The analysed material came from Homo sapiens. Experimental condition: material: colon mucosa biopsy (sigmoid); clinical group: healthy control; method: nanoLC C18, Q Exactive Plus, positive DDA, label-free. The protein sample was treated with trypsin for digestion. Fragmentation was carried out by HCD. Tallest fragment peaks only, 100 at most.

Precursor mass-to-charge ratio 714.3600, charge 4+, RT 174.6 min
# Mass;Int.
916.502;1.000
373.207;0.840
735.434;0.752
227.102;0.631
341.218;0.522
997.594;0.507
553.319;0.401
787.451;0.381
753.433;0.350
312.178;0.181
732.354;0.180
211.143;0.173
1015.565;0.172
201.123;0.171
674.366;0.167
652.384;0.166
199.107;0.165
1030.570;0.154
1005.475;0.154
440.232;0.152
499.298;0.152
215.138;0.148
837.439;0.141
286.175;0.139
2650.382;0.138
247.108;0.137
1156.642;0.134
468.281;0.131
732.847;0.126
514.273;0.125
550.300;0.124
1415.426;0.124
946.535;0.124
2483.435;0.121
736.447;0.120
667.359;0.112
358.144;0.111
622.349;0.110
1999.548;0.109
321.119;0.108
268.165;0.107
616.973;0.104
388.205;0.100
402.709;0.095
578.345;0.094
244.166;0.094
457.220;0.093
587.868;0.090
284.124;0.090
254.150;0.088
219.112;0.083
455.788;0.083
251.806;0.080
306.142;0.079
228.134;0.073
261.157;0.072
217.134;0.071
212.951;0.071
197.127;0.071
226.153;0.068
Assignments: 312.178 = y2 | 440.232 = y3 | 553.319 = y4 | 652.384 = y5 | 753.433 = y6 | 916.502 = y7 | 1015.565 = y8 | 735.434 = y6-H2O | 667.359 = b6-H2O | 402.709 = b7-H2O²⁺ | 1005.475 = b9-NH3 | 732.354 = b14-H2O²⁺ | 732.847 = b14-NH3²⁺ | 341.218 = int(VLQ) | 358.144 = int(PEM)
Best match: QGWTVLHEAVSTGDPEMVYTVLQHR at M+1
Probability correct: 90%
Lower-ranked matches: -
PTMs: none
Share of listed intensity explained: 39%
Bonds covered: 7 of 24
From protein: Ankyrin repeat domain-containing protein 13A (ANKRD13A, Q8IZ07)
Observed mass: 2853.411 Da (M+1 peak)